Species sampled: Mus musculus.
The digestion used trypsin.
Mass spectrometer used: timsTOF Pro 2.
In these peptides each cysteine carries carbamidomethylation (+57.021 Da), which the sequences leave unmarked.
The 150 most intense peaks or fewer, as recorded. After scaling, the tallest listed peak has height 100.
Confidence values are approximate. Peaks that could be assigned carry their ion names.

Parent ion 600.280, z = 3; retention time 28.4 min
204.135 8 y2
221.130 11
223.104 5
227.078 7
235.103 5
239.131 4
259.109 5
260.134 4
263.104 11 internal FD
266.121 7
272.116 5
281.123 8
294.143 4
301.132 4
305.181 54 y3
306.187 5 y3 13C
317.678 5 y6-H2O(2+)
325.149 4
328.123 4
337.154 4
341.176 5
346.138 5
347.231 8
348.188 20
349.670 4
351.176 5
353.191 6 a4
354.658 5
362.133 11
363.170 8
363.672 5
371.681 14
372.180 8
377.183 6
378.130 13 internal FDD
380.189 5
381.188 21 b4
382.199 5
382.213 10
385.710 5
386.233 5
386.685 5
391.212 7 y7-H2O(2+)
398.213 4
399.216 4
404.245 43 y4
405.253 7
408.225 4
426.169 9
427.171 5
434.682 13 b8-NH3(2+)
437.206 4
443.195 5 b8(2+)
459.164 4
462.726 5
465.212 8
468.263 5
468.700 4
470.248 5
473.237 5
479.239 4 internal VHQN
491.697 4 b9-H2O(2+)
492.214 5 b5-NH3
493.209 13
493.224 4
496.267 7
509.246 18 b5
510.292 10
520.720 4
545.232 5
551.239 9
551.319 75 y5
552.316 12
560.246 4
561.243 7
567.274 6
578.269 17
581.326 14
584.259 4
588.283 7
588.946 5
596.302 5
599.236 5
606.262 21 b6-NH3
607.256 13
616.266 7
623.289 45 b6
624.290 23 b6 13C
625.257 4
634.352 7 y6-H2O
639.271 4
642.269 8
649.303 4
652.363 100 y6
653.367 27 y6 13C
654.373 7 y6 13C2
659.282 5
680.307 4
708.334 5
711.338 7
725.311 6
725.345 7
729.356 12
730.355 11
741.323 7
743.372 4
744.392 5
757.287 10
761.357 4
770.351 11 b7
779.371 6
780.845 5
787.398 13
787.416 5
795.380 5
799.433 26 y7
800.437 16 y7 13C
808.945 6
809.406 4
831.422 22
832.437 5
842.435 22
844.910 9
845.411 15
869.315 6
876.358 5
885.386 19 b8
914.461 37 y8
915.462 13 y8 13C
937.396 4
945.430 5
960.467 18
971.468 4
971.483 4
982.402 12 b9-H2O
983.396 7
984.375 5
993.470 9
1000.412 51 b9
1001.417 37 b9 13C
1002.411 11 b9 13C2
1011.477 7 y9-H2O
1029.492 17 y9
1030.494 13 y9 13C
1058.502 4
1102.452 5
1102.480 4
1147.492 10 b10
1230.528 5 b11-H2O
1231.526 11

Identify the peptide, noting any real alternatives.
GSVHQNFDDFTFVTGK (0.99)

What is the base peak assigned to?
The m/z 652.363 peak is y6, meaning the last 6 residues (TFVTGK), charge 1+.

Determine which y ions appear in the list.
y2, y3, y4, y5, y6, y7, y8 and y9.

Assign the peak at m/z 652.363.
The peak at m/z 652.363 comes from y6, that is, the last 6 residues (TFVTGK), charge 1+.